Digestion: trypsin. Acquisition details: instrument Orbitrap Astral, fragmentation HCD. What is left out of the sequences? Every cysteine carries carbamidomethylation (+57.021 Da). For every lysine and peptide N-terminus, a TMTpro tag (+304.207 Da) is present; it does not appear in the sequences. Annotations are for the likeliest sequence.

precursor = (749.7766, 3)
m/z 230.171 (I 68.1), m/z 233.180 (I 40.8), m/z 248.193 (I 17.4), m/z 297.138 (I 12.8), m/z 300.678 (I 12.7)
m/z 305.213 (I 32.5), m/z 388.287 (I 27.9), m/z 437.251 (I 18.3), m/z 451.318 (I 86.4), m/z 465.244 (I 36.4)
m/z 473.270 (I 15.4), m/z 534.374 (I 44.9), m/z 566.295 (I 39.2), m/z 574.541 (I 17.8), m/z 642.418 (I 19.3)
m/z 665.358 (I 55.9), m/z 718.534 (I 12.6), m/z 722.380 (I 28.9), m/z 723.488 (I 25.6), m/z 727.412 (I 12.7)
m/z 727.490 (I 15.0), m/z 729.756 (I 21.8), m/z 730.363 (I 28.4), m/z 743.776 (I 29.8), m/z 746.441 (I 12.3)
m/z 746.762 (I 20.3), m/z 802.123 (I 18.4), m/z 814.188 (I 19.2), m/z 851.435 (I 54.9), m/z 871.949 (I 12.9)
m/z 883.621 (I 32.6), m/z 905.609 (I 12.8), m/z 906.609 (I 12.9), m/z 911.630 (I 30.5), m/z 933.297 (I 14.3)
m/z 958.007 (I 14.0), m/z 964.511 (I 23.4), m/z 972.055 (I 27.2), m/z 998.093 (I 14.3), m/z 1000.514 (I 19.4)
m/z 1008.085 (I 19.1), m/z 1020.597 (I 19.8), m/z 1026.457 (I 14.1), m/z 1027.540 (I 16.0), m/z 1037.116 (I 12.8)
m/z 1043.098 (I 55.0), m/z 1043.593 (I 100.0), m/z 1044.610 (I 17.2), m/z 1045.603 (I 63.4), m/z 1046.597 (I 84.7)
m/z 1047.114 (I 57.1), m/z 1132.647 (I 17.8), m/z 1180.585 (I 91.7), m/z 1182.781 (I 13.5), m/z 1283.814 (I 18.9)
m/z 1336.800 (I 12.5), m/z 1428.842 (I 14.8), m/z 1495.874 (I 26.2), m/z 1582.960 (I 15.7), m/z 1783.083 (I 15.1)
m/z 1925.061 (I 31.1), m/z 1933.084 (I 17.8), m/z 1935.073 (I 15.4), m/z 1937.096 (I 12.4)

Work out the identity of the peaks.
451.32 [y(1) +K], 883.62 [y(2) +K], 534.37 [y(4)++ +AL], 1182.78 [y(5) +D], 1283.81 [y(6) +T], 642.42 [y(6)++], 1582.96 [y(9) +GEI], 1783.08 [y(11) +TV], 465.24 [b(1) +C], 566.30 [b(2) +T], 665.36 [b(3) +V], 722.38 [b(4) +G], 851.44 [b(5) +E], 964.51 [b(6) +I], 1180.59 [b(8) +TD], 437.25 [a(1)], 743.78 [parent-H2O+++], 305.21 [whole tag]

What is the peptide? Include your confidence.
CTVGEITDALKK
Confidence: 99%
Alternative assignments: none close

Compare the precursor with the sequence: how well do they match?
Calculated m/z 749.7781 implies an error of -2.1 ppm.

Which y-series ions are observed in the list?
y1, y2, y4, y5, y6, y9 and y11.